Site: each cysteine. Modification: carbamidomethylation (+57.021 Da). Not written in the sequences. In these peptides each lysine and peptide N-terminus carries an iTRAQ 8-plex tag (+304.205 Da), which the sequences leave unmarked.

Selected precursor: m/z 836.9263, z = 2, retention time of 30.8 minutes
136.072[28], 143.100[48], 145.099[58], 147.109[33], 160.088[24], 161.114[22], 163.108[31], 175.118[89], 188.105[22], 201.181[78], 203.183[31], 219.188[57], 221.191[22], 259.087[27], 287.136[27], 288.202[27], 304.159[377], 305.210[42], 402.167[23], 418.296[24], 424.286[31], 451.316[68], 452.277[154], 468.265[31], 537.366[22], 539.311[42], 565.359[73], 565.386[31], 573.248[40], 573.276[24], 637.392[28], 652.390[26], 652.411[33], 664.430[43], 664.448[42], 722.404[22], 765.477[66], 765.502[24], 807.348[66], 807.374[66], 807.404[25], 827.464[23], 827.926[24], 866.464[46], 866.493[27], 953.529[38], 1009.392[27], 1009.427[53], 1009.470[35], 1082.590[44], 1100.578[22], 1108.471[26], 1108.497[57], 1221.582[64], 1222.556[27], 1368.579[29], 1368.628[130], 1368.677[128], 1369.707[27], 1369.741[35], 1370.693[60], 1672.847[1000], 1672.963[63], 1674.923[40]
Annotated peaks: 175.12 y1 +R, 304.16 y2 +E, 807.37 y7, 1009.43 y9 +SD, 1108.50 y10 +V, 1221.58 y11 +L, 452.28 b1 +F, 565.36 b2 +L, 664.43 b3 +V, 866.49 b5 +SD, 953.53 b6 +S, 1100.58 b7 +F, 1369.71 b10 +PGN[Deamidated], 287.14 y2-NH3, 402.17 y3-NH3, 1082.59 b7-H2O, 424.29 a1, 537.37 a2, 827.93 prec-H2O^2, 1672.85 prec, 305.21 cleaved tag
Match: FLVSDSFPGN[Deamidated]ER (0.99)
Molecular formula: C68[13C]7H113N18[15N]O24 | Theoretical neutral mass: 1671.8411 Da | Mass error: -1.8 ppm | Backbone bonds with an ion: 8 of 11 | Measured neutral mass: 1671.838 Da

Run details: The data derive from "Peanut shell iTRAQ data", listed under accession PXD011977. Taxon: Arachis hypogaea. Sample details: run type: fraction series; material: shell; extract: high-pH reversed-phase peptide fraction; itraq channels: mixed treatment conditions. Protease: trypsin. MS instrument: TripleTOF 5600.